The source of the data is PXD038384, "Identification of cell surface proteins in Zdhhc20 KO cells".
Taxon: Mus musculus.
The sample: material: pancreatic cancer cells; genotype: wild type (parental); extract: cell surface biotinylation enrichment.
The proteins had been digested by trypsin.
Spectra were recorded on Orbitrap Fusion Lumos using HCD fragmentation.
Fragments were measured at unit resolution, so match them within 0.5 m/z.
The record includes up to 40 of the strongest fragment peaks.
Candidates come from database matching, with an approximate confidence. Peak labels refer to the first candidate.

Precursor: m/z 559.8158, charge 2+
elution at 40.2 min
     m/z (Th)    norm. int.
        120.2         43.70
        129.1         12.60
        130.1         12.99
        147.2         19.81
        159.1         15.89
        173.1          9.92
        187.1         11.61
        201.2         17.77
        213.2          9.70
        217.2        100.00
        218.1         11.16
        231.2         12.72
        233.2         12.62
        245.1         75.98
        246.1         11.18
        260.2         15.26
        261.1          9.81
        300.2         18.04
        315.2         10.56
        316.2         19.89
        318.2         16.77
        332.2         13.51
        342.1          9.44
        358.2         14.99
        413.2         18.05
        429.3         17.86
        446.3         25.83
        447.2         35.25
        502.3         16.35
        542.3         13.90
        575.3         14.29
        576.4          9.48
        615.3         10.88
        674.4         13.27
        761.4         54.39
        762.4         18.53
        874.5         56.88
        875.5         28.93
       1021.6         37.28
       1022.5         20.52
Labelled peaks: 120.2 [immonium F]; 129.1 [y1-H2O]; 130.1 [y1-NH3]; 147.2 [y1]; 159.1 [immonium W]; 217.2 [a2]; 245.1 [b2]; 260.2 [y2]; 358.2 [b3]; 446.3 [y3]; 575.3 [y4]; 674.4 [y5]; 761.4 [y6]; 762.4 [y6 M+1]; 874.5 [y7]; 875.5 [y7 M+1]; 1021.6 [y8]; 1022.5 [y8 M+1]
Top candidate: PFISVEWLK - 99%
Modified residues: none; Formula: C56H83N11O13; Monoisotopic mass: 1117.6172 Da; Intensity explained: 65%; Bond coverage: 8 of 8; From protein: Vascular endothelial growth factor receptor 3 (Flt4, P35917); Position in protein: 331-339; Measured neutral mass: 1117.617 Da